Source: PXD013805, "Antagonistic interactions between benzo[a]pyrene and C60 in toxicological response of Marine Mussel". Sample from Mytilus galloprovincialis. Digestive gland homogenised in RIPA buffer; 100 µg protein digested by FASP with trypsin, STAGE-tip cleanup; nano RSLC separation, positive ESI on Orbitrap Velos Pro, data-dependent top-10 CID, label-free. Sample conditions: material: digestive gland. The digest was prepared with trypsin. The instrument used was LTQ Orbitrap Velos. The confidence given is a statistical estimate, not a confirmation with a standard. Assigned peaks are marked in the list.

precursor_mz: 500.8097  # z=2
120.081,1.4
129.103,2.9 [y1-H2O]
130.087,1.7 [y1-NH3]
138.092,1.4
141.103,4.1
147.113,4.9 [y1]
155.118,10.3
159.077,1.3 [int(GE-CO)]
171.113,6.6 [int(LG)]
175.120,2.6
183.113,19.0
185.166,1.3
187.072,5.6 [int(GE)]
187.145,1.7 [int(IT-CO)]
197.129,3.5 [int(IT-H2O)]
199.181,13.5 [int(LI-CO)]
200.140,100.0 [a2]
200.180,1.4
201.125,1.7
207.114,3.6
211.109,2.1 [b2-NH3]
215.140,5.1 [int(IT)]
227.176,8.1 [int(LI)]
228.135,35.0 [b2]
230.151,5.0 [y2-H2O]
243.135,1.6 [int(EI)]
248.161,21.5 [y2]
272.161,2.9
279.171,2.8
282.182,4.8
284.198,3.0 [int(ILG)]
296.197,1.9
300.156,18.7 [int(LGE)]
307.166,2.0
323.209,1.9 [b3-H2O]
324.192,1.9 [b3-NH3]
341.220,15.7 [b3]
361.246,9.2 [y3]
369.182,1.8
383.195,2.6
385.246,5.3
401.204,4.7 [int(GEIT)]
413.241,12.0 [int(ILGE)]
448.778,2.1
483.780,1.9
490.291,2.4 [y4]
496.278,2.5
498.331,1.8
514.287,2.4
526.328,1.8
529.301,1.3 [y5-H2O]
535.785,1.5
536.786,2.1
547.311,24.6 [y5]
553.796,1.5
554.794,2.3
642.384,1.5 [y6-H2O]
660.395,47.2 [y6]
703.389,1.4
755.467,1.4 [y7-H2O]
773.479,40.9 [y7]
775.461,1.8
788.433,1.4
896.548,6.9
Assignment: NLILGEITK
Est. probability: 0.99
Modifications: none; Calculated monoisotopic mass: 999.5964 Da; Mass error: +8.4 ppm; Explained intensity: 80%; Bond coverage: 7 of 8; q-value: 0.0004; Protein: Microtubule-associated protein 1 (MGAL_10B001951, A0A8B6FCP0); Position in protein: 36-44; Precursor neutral mass: 999.605 Da; Stretches of unproven order: N1-L2